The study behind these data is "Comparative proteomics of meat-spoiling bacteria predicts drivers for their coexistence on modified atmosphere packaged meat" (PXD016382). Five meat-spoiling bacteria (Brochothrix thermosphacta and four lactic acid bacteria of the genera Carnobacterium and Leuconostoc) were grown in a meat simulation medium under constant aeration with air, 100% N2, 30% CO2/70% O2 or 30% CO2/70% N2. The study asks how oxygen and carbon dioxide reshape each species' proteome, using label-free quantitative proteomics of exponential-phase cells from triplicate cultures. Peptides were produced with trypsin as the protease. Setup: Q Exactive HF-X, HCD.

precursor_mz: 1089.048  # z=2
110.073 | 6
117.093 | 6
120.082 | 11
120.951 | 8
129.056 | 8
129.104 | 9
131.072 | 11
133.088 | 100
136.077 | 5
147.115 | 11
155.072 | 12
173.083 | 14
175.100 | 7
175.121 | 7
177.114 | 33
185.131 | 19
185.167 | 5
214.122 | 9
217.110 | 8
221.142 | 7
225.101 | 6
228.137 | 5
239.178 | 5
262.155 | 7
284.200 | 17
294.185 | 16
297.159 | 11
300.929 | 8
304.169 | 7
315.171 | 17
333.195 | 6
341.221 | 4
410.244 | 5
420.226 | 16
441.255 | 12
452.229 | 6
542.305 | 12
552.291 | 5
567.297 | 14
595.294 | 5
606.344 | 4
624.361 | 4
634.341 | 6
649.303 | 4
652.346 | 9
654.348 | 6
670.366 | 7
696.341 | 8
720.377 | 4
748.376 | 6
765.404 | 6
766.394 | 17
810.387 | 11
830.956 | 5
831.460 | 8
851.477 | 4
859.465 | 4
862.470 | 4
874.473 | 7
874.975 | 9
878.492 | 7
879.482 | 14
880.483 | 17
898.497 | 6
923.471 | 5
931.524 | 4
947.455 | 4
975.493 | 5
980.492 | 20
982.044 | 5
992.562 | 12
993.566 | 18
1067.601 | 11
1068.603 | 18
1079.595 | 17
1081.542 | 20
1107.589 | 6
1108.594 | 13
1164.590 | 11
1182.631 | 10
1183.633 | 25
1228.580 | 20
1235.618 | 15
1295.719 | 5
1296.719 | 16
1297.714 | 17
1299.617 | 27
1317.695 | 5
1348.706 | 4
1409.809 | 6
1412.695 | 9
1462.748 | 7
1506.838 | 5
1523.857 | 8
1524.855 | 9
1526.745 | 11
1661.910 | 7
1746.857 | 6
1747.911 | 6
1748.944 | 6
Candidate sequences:
1. LAVFGYNLAM[Oxidation]TGLNEFSASR: 0.99
Modified residues: oxidation on M10
Elemental formula: C97H149N25O30S
Theoretical neutral mass: 2176.0623 Da
Cleavages seen: 16 of 19
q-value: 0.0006
From protein: FAD-dependent oxidoreductase (RAK27_10280, A0AAW9K4C9)
Position in protein: 331-350
Matched peaks: Imm-F at 120.08; Imm-Y at 136.08; y1 at 175.12; b2 at 185.13; y2 at 262.16; b3 at 284.20; internal-VFG at 304.17; y3 at 333.20; y4 at 420.23; y5 at 567.30; y6 at 696.34; b7-NH3 at 748.38; b7 at 765.40; y7 at 810.39; b8 at 878.49; y8 at 923.47; b9-H2O at 931.52; y17++ at 947.46; y9 at 980.49; y10 at 1081.54; y11 at 1228.58; y12-CH4SO at 1235.62; y12 at 1299.62; y13-CH4SO at 1348.71; y13 at 1412.70; y14-CH4SO at 1462.75; y14 at 1526.75